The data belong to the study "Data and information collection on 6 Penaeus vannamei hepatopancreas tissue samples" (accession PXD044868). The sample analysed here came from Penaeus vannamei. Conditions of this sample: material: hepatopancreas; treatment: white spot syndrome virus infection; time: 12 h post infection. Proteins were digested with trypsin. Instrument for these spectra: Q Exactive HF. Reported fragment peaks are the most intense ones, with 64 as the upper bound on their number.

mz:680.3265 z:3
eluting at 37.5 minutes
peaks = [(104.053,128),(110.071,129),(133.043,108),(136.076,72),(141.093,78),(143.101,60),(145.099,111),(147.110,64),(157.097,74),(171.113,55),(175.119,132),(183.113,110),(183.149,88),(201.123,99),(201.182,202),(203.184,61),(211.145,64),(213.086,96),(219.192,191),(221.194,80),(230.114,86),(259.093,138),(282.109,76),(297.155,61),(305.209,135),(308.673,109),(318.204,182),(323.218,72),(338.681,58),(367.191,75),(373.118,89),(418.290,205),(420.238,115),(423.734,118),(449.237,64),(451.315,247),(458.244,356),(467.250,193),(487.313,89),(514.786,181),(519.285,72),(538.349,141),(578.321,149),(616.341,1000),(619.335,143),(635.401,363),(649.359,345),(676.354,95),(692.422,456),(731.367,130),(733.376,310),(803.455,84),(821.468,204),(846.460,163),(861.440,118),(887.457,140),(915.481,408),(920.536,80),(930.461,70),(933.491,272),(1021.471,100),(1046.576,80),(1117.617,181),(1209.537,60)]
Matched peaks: y1 +R (175.119), y5 (519.285), y6 +P (616.341), y6^2 (308.673), y7 +D (731.367), y9 +GV (887.457), b1 +[+304.2054]-L (418.290), b2 +C[+57.0215] (578.321), b3 +A (649.359), b5 +PD (861.440), b6 +C[+57.0215] (1021.471), b8 +MG (1209.537), int PDC[+57.0215] (373.118), M immonium (104.053), C(cam) immonium (133.043)
Interpretation: [+304.2054]-LC[+57.0215]APDC[+57.0215]MGVDPGTSVR
Probability correct: 99%
Calculated monoisotopic mass: 2037.9589 Da
Precursor mass error: -0.6 ppm
Intensity explained: 29%
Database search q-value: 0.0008
Protein: Chitin-binding type-2 domain-containing protein (C7M84_008580, A0A3R7PPG5)
Protein positions: 22-37
Protein's organism: Penaeus vannamei
Observed mass: 2037.958 Da
Cleavage: one end was not made by the enzyme
Order not shown by the fragments: P4-D5, G12-V15